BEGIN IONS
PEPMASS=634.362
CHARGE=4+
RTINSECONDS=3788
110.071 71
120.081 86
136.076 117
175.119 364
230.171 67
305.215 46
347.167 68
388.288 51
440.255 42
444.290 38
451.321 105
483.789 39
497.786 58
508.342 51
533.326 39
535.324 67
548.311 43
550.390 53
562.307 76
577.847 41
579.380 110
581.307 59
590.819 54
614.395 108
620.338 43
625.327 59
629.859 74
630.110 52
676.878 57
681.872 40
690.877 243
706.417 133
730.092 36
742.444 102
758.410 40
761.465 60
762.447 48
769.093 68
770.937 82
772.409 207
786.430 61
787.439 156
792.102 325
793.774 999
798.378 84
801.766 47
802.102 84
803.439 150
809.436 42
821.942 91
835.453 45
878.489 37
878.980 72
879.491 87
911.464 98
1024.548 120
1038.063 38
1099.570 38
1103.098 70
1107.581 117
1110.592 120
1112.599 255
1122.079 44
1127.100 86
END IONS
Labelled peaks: y1 +R = 175.12 | y3 +GD = 347.17 | y7++ = 577.85 | y10++ +GSL = 706.42 | y11++ +E = 770.94 | y12++ +E = 835.45 | y13++ +S = 878.98 | b6++ = 497.79 | b7++ +E = 562.31 | b8++ +G = 590.82 | b10++ +SL = 690.88 | b11++ +Y = 772.41 | b12++ +V = 821.94 | b13++ +L = 878.49 | b14+++ +K(+304.21) = 730.09 | b16+++ +GD = 787.44 | y4-NH3 = 762.45 | b3-NH3 = 614.40 | b4-NH3 = 761.47 | b9-H2O++ = 625.33 | b10-H2O++ = 681.87 | precursor-H2O++++ = 629.86 | precursor-NH3++++ = 630.11 | F immonium = 120.08 | Y immonium = 136.08 | intact tag = 305.22
Proposed sequence: (+304.21)-RLGFSEEGSLYVLK(+304.21)GDR (confident)
Mods: a TMTpro tag on the N-terminus and a TMTpro tag on K14
Molecular formula: C101[13C]14H186N26[15N]4O33
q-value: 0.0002
Protein: Calsequestrin-2 (Casq2, O09161)
Residues whose order the peaks leave open: R1-F4, S9-L10, G15-D16

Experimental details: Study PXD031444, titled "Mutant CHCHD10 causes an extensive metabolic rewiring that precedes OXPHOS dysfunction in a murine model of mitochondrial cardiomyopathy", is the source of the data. Taxonomy: Mus musculus. Experimental condition: material: heart. Digestion enzyme: trypsin. MS/MS on Orbitrap Fusion Lumos, fragmentation by HCD.